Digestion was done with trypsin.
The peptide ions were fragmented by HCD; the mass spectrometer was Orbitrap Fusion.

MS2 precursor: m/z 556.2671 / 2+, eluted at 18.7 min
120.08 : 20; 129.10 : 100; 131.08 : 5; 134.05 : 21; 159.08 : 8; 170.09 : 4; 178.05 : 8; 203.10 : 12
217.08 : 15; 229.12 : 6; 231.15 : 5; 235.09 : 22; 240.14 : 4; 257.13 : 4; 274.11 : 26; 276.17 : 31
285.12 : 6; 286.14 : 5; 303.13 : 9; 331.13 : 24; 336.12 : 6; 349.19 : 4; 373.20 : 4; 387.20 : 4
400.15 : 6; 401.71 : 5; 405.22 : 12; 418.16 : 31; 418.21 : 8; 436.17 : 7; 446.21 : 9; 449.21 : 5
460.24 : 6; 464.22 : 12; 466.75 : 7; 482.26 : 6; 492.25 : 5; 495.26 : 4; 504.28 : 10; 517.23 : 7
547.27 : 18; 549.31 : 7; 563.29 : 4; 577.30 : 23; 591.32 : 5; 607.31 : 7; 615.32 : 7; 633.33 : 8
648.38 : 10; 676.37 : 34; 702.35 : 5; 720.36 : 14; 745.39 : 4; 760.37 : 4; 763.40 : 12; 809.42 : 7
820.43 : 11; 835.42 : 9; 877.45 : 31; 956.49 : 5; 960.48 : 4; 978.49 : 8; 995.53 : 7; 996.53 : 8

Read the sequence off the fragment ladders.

The 2+ precursor ion, m/z 556.2671, has neutral mass 1110.520 Da.

y ladder as read from the C-terminus, with water plus a proton (19.018) as the base:
y1 134.05: +115.03 = D
y2 235.09: +101.04 = T
y ion 436.17: +201.08 = maybe N + S; order not shown
From the final y ion to the whole peptide (MH+): 675.36 = a gap, left open

We read the b series from the N-terminus, starting from a proton (1.007):
b ion 349.19: +348.18 = a gap, left open
b ion 464.22: +115.03 = D
b ion 577.30: +113.08 = L/I
b ion 676.37: +99.07 = V
b ion 763.40: +87.03 = S
b ion 820.43: +57.03 = G
b ion 877.45: +57.02 = G
b ion 978.49: +101.04 = T
The last b ion falls 115.03 short of MH+ minus water, which corresponds to D

Combined: <348.18>DLVSGGTD. These steps give only the mass of each gap. L is written for L/I.

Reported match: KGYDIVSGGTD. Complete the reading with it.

348.18 = KGY (calculated 348.180)
Total: 1110.519 Da calculated, 1110.520 Da from the precursor.

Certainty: 0.99
Labelled peaks:
y1+: 134.05
y2+: 235.09
y5+: 436.17
b3+: 349.19
b4+: 464.22
b5+: 577.30
b6+: 676.37
b7+: 763.40
b8+: 820.43
b9+: 877.45
b10+: 978.49
y2-H2O+: 217.08
y3-H2O+: 274.11
y4-H2O+: 331.13
y5-H2O+: 418.16
y6-H2O+: 517.23
b4-H2O+: 446.21
b7-H2O+: 745.39
b7-H2O++: 373.20
b8-H2O++: 401.71
b10-H2O+: 960.48
a5+: 549.31
a6+: 648.38
parent-H2O++: 547.27
internal GT-CO: 131.08
internal GT: 159.08
internal DI: 229.12
internal SGGT: 303.13
internal GYD: 336.12
internal GYDI: 449.21